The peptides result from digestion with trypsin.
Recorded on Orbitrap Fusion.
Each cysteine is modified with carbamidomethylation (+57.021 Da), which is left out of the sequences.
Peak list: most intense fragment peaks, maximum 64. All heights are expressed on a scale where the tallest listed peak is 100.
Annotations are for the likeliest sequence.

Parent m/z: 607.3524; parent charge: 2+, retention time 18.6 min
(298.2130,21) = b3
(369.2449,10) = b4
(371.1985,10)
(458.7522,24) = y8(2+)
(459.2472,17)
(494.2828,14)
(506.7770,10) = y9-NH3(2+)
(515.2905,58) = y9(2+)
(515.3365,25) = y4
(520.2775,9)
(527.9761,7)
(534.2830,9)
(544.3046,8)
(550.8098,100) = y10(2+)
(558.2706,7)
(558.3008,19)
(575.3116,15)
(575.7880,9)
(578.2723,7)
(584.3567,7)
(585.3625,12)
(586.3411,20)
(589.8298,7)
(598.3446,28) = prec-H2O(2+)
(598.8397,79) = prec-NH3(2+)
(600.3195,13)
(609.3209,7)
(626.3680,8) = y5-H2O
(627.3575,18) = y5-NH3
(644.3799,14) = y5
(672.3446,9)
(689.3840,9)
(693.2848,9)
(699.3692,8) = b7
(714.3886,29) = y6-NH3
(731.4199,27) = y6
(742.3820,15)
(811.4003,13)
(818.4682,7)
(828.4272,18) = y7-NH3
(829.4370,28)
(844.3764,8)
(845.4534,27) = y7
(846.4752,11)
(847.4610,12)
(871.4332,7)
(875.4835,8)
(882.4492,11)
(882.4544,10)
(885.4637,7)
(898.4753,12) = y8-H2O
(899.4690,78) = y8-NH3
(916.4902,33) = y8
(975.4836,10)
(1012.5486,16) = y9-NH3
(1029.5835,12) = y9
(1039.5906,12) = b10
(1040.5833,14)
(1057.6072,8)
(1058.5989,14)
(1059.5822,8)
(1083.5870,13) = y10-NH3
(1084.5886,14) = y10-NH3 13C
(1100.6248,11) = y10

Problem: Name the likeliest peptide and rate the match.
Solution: IAIANSEALRR (99%)